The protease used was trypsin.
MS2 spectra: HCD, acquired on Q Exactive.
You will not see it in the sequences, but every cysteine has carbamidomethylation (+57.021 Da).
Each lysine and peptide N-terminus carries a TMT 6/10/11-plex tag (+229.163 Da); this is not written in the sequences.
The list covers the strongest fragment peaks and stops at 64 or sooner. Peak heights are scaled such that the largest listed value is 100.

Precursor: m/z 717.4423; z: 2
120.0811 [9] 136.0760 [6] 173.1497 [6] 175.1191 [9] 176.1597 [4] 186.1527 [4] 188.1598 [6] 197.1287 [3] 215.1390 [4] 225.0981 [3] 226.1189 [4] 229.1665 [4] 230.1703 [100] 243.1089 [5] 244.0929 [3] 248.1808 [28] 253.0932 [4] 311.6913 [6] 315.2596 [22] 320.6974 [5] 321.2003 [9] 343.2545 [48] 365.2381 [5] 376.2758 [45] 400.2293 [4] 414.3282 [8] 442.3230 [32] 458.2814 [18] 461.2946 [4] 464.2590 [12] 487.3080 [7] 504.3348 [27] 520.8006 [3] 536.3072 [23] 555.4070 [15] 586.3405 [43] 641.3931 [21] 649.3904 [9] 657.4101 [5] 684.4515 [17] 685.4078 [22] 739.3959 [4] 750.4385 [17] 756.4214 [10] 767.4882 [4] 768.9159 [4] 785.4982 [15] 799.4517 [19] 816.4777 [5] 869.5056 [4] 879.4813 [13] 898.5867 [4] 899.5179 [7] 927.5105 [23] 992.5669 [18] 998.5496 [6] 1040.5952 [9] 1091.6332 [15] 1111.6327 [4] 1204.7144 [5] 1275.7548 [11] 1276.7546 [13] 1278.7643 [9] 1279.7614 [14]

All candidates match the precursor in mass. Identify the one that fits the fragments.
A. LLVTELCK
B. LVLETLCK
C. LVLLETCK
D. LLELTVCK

LVLETLCK (B). Ion types: b and y; matched: 9 for A, 13 for B, 9 for C and 5 for D.

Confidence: 99%
Annotated peaks: y1+ at 376.28 | y2+ at 536.31 | y3+ at 649.39 | y4+ at 750.44 | y5+ at 879.48 | y6+ at 992.57 | y7+ at 1091.63 | b1+ at 343.25 | b2+ at 442.32 | b3+ at 555.41 | b4+ at 684.45 | b5+ at 785.50 | b6+ at 898.59 | b5-H2O+ at 767.49 | b7-H2O+ at 1040.60 | a1+ at 315.26 | a2+ at 414.33 | intact tag at 230.17